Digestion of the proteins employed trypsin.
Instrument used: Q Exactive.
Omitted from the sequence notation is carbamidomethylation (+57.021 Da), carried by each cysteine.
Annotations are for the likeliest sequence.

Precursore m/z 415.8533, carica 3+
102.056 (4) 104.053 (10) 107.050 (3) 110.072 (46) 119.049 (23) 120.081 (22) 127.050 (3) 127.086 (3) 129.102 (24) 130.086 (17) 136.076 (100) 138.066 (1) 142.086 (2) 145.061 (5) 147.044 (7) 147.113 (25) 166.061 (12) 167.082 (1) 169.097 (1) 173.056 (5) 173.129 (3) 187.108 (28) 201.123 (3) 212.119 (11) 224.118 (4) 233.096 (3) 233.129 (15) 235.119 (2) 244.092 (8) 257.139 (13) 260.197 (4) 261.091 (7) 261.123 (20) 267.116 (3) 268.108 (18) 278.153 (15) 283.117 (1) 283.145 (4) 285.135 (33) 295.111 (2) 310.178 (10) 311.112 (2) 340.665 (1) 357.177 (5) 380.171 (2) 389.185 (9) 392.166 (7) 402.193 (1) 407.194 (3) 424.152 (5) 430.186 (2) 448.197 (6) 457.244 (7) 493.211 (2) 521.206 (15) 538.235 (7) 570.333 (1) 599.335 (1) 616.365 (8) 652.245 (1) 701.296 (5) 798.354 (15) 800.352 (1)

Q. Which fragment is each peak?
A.
  102.06 immonium E
  104.05 immonium M
  110.07 immonium H
  120.08 immonium F
  129.10 y_1-H2O
  130.09 y_1-NH3
  136.08 immonium Y
  147.11 y_1
  233.10 ME-CO internal
  235.12 HP internal
  257.14 FH-CO internal
  261.09 ME internal
  261.12 y_2-NH3
  267.12 YM-CO internal
  278.15 y_2
  283.15 a_2
  285.14 FH internal
  295.11 YM internal
  389.19 y_3-H2O
  392.17 PYM internal
  407.19 y_3
  424.15 YME internal
  430.19 b_3-H2O
  448.20 b_3
  521.21 y_4-NH3
  538.24 y_4
  652.25 PYMEM internal
  701.30 y_5
  798.35 y_6

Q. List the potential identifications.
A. YFHPYMEMK - 99%

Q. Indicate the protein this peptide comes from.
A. AMP-binding enzyme (TPHV1_30059, A0A0B7GU23, Treponema phagedenis), residues 391 to 399; it is shared, with other genes numbering 2.

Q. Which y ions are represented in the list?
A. y1, y2, y3, y4, y5 and y6.